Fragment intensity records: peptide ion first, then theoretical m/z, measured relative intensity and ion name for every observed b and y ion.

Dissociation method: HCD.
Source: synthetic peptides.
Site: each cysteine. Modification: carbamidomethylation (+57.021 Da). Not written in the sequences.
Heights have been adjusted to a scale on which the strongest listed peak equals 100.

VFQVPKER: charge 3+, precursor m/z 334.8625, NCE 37
175.119 43 y1
265.158 14 y4(2+)
304.162 9 y2
432.257 14 y3
529.309 100 y4
628.378 27 y5
756.436 6 y6

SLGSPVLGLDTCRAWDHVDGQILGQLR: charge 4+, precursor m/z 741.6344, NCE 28
175.119 3 y1
201.123 40 b2
258.145 15 b3
345.177 15 b4
473.283 7 y4
586.367 9 y5
618.346 7 y11(2+)
675.674 3 y17(3+)
699.451 4 y6
714.369 3 b14(2+)
751.711 1 y19(3+)
770.718 15 y20(3+)
808.413 22 y21(3+)
841.436 7 y22(3+)
873.787 100 y23(3+)
884.531 9 y8
902.798 10 y24(3+)
921.805 82 y25(3+)
999.558 13 y9
1013.008 4 y17(2+)
1070.521 6 y18(2+)
1098.627 4 y10
1127.063 3 y19(2+)
1155.574 13 y20(2+)
1212.116 7 y21(2+)
1235.686 1 y11

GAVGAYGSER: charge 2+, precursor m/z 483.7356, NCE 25
129.066 5 b2
175.119 1 y1
228.134 18 b3
285.156 6 b4
306.143 2 y5(2+)
341.661 2 y6(2+)
356.193 10 b5
370.172 1 y7(2+)
391.194 4 y3
419.706 34 y8(2+)
448.215 28 y4
519.256 4 b6
611.278 45 y5
682.315 22 y6
739.337 100 y7
838.405 8 y8

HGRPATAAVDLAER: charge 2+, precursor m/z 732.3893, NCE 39
175.119 98 y1
195.088 40 b2
304.162 13 y2
346.185 8 b7(2+)
351.189 39 b3
375.199 7 y3
381.704 19 b8(2+)
431.238 7 b9(2+)
488.283 100 y4
488.752 54 b10(2+)
545.294 9 b11(2+)
580.812 3 b12(2+)
603.310 10 y5
663.860 5 y13(2+)
691.363 7 b7
702.378 3 y6
762.401 11 b8
773.415 6 y7
844.452 10 y8
861.469 5 b9
945.500 6 y9
976.496 62 b10
1016.537 6 y10
1089.580 4 b11
1113.590 65 y11
1160.617 5 b12
1289.660 4 b13

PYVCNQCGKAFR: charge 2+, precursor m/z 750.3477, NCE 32
175.119 25 y1
261.123 100 b2
322.187 11 y2
360.192 27 b3
393.224 21 y3
520.222 8 b4
570.755 25 y9(2+)
578.341 17 y5
620.290 46 y10(2+)
634.265 3 b5
701.821 27 y11(2+)
738.372 35 y6
866.430 17 y7
980.473 43 y8
1107.471 3 b9
1140.504 100 y9
1239.572 57 y10
1402.635 19 y11

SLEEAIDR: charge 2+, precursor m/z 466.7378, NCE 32
175.119 30 y1
201.123 37 b2
237.637 1 y4(2+)
290.146 16 y2
330.166 4 b3
403.230 14 y3
459.209 1 b4
474.267 38 y4
603.310 45 y5
732.352 100 y6
845.436 1 y7

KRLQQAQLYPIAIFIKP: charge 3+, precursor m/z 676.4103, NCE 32
116.071 76 y1
244.166 66 y2
285.203 5 b2
357.250 8 y3
363.224 13 b6(2+)
427.254 74 b7(2+)
449.792 53 y8(2+)
483.796 100 b8(2+)
504.318 18 y4
526.346 16 b4
531.323 16 y9(2+)
565.327 61 b9(2+)
613.854 13 b10(2+)
654.405 21 b5
670.396 18 b11(2+)
688.439 21 y6
705.914 84 b12(2+)
725.442 21 b6
762.456 61 b13(2+)
801.523 13 y7
835.991 32 b14(2+)
853.500 39 b7
898.576 100 y8
966.584 47 b8
1061.639 16 y9
1129.648 47 b9
1174.723 8 y10

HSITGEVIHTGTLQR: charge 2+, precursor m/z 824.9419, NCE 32
175.119 13 y1
225.098 100 b2
303.178 5 y2
338.182 28 b3
406.722 3 y7(2+)
416.262 3 y3
439.230 10 b4
496.251 5 b5
517.309 3 y4
574.331 19 y5
605.831 3 y11(2+)
625.294 22 b6
656.354 13 y12(2+)
675.378 36 y6
712.896 18 y13(2+)
724.362 26 b7
756.412 34 y14(2+)
812.437 72 y7
837.446 17 b8
925.521 57 y8
974.505 8 b9
1024.590 36 y9
1075.553 3 b10
1132.575 1 b11
1153.632 15 y10
1210.654 59 y11
1233.622 2 b12
1311.702 96 y12
1346.706 2 b13
1424.786 62 y13
1474.765 3 b14
1511.818 40 y14

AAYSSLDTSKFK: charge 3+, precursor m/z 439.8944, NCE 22
143.081 18 b2
294.181 2 y2
305.682 2 y5(2+)
306.145 2 b3
363.195 1 y6(2+)
419.737 3 y7(2+)
463.253 13 y8(2+)
506.769 40 y9(2+)
509.308 2 y4
588.301 100 y10(2+)
610.356 5 y5
623.819 21 y11(2+)
725.383 9 y6
838.467 3 y7
925.499 7 y8
1012.531 4 y9

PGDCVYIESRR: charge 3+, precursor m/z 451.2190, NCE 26
155.081 3 b2
175.119 3 y1
209.630 9 y3(2+)
270.108 3 b3
412.225 3 y6(2+)
418.252 2 y3
430.139 1 b4
461.759 3 y7(2+)
529.208 3 b5
541.774 15 y8(2+)
547.295 2 y4
589.269 2 b10(2+)
599.288 20 y9(2+)
627.798 100 y10(2+)
692.271 3 b6

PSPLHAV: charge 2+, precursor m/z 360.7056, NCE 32
118.086 12 y1
185.092 46 b2
189.123 15 y2
266.648 49 b5(2+)
268.663 13 y5(2+)
282.145 5 b3
302.166 3 b6(2+)
326.182 100 y3
395.229 28 b4
439.266 12 y4
532.288 8 b5
536.319 31 y5
623.351 25 y6

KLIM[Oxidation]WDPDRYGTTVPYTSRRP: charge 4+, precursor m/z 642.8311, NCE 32
116.071 2 y1
242.186 3 b2
355.270 3 b3
438.738 5 y7(2+)
518.611 10 y13(3+)
556.953 2 y14(3+)
589.304 100 y15(3+)
617.831 2 y11(2+)
627.646 2 y16(3+)
689.673 8 y17(3+)
699.362 3 y12(2+)
738.685 8 y18(3+)
766.384 1 b19(3+)
776.379 13 y19(3+)
797.390 1 b13(2+)
803.412 9 b6
814.074 7 y20(3+)
876.469 2 y7
883.453 1 y15(2+)